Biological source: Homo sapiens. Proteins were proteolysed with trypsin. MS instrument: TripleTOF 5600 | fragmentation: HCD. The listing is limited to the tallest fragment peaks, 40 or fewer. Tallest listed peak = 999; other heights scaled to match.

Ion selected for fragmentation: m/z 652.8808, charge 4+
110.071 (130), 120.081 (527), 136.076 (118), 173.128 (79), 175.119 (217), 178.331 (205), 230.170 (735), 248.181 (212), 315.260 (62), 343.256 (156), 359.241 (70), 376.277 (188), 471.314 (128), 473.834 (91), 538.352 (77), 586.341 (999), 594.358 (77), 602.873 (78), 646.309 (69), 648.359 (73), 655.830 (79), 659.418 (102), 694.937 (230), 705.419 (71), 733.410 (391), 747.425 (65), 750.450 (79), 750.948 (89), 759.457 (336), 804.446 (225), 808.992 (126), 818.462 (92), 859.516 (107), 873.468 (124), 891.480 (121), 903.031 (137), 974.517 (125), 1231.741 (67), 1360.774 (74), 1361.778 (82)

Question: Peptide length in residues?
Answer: The peptide is 17 residues long.

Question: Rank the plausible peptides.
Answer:
#1 [+229.1629]-LQDFASTVEALEEGK[+229.1629]K[+229.1629]R	firm, 99%

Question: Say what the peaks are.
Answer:
586.341 → b3
230.170 → cleaved tag
120.081 → imm(F)
733.410 → b4
759.457 → y9 2+
694.937 → y8 2+
804.446 → b5
175.119 → y1
343.256 → b1
903.031 → y12 2+
471.314 → b2
808.992 → y10 2+
974.517 → b7-H2O
873.468 → b6-H2O
891.480 → b6
859.516 → y11 2+
659.418 → y7 2+
473.834 → y4 2+
750.948 → y9-NH3 2+
750.450 → y9-H2O 2+
602.873 → y6 2+
594.358 → y6-NH3 2+
538.352 → y5 2+
705.419 → a4
359.241 → y5 3+
315.260 → a1

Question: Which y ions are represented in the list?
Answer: y1, y4, y5, y6, y7, y8, y9, y10, y11 and y12.